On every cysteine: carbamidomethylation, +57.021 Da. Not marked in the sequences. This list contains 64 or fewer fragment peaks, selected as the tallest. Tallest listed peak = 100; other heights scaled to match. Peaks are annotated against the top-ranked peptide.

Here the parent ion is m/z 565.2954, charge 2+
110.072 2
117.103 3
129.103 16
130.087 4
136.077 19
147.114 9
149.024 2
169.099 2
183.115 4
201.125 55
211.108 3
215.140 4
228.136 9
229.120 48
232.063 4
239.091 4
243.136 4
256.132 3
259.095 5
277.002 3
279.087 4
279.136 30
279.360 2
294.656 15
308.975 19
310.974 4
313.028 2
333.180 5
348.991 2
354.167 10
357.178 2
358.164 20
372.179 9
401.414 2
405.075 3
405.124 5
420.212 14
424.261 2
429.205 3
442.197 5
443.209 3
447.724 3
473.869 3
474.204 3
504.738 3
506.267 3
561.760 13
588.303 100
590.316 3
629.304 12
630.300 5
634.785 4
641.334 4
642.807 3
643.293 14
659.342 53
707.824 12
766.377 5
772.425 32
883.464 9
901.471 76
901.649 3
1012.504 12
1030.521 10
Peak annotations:
| m/z | ion |
|---|---|
| 129.103 | y1-18 |
| 130.087 | y1-17 |
| 147.114 | y1 |
| 169.099 | AP internal |
| 201.125 | a2 |
| 211.108 | b2-18 |
| 215.140 | EL-28 internal |
| 229.120 | b2 |
| 243.136 | EL internal |
| 256.132 | PAS internal |
| 259.095 | Q(+0.98)E internal |
| 294.656 | y6^2 |
| 333.180 | y3 |
| 354.167 | Q(+0.98)EL-18 internal |
| 358.164 | b3 |
| 372.179 | Q(+0.98)EL internal |
| 420.212 | y4 |
| 442.197 | PASGE internal |
| 588.303 | y6 |
| 641.334 | y7-18 |
| 659.342 | y7 |
| 772.425 | y8 |
| 883.464 | y9-18 |
| 901.471 | y9 |
| 1012.504 | y10-18 |
| 1030.521 | y10 |
Leading candidate: VQ(+0.98)ELAPASGEK
Probability: 0.99
Lower-ranked matches: none
Chemical formula: C48H80N12O19; Calculated mass: 1128.5663 Da; Bonds covered: 8 of 10; Source protein: Genetic suppressor element 1 (GSE1, Q14687); Position in protein: 963-973; Organism: Homo sapiens; Measured neutral mass: 1128.576 Da

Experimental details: The sample was obtained from Homo sapiens. Cleaved with trypsin. Method used for fragmentation: HCD.